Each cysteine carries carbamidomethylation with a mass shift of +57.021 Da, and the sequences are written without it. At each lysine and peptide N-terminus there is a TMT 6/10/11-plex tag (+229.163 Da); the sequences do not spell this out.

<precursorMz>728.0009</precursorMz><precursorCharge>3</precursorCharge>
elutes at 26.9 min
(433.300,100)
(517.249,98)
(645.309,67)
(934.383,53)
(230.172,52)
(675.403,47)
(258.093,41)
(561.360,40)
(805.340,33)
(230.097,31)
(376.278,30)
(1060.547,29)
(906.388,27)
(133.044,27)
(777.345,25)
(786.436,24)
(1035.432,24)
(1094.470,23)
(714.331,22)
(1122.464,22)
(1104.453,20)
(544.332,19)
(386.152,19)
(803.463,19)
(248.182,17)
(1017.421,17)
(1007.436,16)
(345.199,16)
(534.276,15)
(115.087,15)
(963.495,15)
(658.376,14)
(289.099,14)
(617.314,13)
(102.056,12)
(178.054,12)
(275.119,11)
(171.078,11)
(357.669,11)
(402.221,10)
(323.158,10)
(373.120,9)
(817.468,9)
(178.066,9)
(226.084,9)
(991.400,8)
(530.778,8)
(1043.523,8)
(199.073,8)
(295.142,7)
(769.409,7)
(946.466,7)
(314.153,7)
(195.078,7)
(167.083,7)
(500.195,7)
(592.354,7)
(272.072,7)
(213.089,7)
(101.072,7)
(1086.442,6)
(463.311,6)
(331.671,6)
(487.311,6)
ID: DGDQCETSPCQNQGK - very strong
Calculated monoisotopic mass: 2180.9832 Da
Explained intensity: 80%
Taxon: Homo sapiens
Peak labels:
| m/z | ion |
|---|---|
| 433.300 | y(2) |
| 517.249 | b(3) |
| 645.309 | b(4) |
| 934.383 | b(6) |
| 230.172 | whole tag |
| 675.403 | y(4) |
| 258.093 | PC internal |
| 561.360 | y(3) |
| 805.340 | b(5) |
| 230.097 | PC-CO internal |
| 376.278 | y(1) |
| 1060.547 | y(7) |
| 906.388 | a(6) |
| 133.044 | C(cam) immonium |
| 777.345 | a(5) |
| 786.436 | y(5)-NH3 |
| 1035.432 | b(7) |
| 1094.470 | a(8) |
| 1122.464 | b(8) |
| 1104.453 | b(8)-H2O |
| 544.332 | y(3)-NH3 |
| 386.152 | PCQ internal |
| 803.463 | y(5) |
| 1017.421 | b(7)-H2O |
| 1007.436 | a(7) |
| 345.199 | b(1) |
| 963.495 | y(6) |
| 658.376 | y(4)-NH3 |
| 289.099 | QC internal |
| 617.314 | a(4) |
| 102.056 | E immonium |
| 402.221 | b(2) |
| 530.778 | y(7)++ |
| 1043.523 | y(7)-NH3 |
| 946.466 | y(6)-NH3 |
| 500.195 | PCQN internal |
| 101.072 | Q immonium |

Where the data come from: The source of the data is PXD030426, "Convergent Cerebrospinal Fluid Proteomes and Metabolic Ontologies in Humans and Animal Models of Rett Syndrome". Species in the dataset: Homo sapiens and Rattus norvegicus. The study compares proteomes of wild type and Mecp2 knockout rat cortex, hippocampus and cerebrospinal fluid at postnatal day 25, cerebrospinal fluid of Rett syndrome patients before and after recombinant IGF-1 treatment, and LUHMES neurons carrying Mecp2 knockout or disease-associated point mutations. Tissue and cell samples were TMT-labelled; cerebrospinal fluid was measured label-free. Only two TMT pooled runs are deposited here. Peptides were produced with trypsin as the protease. Instrument: Orbitrap Fusion Lumos, HCD.